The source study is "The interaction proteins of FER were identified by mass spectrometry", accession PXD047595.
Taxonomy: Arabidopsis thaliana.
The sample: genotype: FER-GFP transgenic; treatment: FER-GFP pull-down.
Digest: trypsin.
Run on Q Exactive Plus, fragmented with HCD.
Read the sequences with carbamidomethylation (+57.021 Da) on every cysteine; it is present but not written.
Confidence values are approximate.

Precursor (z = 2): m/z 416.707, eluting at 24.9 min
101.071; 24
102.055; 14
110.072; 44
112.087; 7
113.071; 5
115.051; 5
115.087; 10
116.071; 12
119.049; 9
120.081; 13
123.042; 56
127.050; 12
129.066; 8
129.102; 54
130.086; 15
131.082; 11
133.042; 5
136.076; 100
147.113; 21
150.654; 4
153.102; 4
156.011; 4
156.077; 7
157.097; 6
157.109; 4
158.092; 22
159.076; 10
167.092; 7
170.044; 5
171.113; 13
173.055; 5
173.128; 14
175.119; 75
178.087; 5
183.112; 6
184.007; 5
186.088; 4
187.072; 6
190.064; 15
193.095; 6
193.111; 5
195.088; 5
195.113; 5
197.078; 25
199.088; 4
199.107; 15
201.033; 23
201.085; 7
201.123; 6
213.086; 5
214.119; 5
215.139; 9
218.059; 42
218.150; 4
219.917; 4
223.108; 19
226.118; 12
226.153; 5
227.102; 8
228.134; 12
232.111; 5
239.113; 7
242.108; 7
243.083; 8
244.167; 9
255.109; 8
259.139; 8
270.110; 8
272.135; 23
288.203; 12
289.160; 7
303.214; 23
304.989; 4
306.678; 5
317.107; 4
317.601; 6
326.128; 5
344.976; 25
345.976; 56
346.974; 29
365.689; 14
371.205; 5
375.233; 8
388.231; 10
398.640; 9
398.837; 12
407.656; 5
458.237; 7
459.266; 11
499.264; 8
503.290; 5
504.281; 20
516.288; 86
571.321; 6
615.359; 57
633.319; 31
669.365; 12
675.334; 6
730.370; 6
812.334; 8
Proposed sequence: GCVGAVNR
Estimated probability: 0.99
Elemental formula: C32H57N13O11S | Intensity explained: 27% | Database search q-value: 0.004 | Measured neutral mass: 831.399 Da | Stretches of unproven order: G1-C2
Labelled peaks:
y1	175.119
y2	289.160
y3	388.231
y4	459.266
y5	516.288
y6	615.359
b2	218.059
y1-H2O	157.109
y1-NH3	158.092
y2-NH3	272.135
y3-NH3	371.205
y5-NH3	499.264
a2	190.064
int. VGA	228.134
immonium R-NH3	112.087
immonium C(cam)	133.042